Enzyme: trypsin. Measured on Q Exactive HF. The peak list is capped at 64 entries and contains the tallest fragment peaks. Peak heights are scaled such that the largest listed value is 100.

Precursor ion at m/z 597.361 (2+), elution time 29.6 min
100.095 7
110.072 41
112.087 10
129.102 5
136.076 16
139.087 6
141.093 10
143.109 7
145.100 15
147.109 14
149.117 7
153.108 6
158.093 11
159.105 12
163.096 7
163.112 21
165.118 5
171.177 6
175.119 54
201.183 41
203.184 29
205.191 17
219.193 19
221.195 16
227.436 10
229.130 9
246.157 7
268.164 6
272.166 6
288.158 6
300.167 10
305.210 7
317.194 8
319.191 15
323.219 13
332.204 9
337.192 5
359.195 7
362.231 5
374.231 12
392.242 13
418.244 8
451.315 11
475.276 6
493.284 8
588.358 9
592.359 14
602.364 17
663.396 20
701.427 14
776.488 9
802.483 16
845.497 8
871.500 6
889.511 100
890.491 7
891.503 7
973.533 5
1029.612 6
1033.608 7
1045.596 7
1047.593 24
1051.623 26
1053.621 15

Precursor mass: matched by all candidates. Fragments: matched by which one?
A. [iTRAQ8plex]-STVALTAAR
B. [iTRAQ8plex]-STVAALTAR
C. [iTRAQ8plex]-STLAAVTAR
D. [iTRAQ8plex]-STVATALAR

Chosen: A ([iTRAQ8plex]-STVALTAAR). Matching the b and y ions to the spectrum gives 12 for A, 9 for B, 7 for C and 9 for D.

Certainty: confident
Peak assignments:
m/z 175.119: y1
m/z 246.157: y2
m/z 317.194: y3
m/z 418.244: y4
m/z 602.364: y6
m/z 701.427: y7
m/z 802.483: y8
m/z 392.242: b1
m/z 493.284: b2
m/z 592.359: b3
m/z 663.396: b4
m/z 776.488: b5
m/z 158.093: y1-NH3
m/z 229.130: y2-NH3
m/z 300.167: y3-NH3
m/z 475.276: b2-H2O
m/z 588.358: parent-H2O++
m/z 112.087: imm. R-NH3